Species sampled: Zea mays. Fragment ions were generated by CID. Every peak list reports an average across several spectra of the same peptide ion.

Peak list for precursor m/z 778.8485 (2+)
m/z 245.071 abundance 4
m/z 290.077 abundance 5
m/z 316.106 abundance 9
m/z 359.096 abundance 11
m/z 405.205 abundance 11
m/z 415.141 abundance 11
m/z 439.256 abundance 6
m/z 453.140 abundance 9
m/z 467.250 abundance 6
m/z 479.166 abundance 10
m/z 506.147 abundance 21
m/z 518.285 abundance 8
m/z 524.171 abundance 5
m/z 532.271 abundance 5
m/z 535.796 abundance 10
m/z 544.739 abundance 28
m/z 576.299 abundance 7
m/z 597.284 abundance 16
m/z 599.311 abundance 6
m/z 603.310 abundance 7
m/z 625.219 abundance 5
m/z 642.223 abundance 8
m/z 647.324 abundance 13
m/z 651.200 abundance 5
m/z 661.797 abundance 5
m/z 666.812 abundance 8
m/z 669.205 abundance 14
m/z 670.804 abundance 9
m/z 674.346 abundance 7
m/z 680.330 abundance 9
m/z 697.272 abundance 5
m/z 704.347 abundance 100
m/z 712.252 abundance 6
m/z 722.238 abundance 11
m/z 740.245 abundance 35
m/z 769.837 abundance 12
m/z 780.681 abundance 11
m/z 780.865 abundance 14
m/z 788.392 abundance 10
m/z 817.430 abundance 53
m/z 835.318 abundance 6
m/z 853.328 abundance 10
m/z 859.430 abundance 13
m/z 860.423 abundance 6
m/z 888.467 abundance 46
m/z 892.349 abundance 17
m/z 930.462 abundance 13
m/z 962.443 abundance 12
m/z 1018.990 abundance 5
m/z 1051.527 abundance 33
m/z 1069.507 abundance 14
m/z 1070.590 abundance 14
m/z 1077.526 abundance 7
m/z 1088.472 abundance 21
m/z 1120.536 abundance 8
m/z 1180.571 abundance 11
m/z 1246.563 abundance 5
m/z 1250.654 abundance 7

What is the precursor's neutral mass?
A neutral mass of 1555.682 Da follows from (m/z − 1.00728) × 2.

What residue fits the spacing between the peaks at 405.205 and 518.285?
Observed 113.080, residue mass 113.084, matched to leucine or isoleucine (L/I).

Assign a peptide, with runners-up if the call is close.
#1 DTC[Carbamidomethyl]EYAIGEITER	almost certain, 99%

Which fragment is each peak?
int C[Carbamidomethyl]E (290.077); b3-H2O (359.096); y3 (405.205); int C[Carbamidomethyl]EY (453.140); b4 (506.147); y4 (518.285); int C[Carbamidomethyl]EYA (524.171); y5 (647.324); b5-H2O (651.200); y11-H2O++ (661.797); b5 (669.205); y11++ (670.804); y6 (704.347); a6 (712.252); b6-H2O (722.238); b6 (740.245); precursor-H2O++ (769.837); y7 (817.430); b7-H2O (835.318); b7 (853.328); y8 (888.467); b8-H2O (892.349); y9 (1051.527); y10 (1180.571)

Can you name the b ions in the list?
b4, b5, b6 and b7.

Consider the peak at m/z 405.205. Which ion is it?
That peak, m/z 405.205, is y3: the last 3 residues (TER), charge 1+.

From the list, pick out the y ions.
y3, y4, y5, y6, y7, y8, y9, y10 and y11.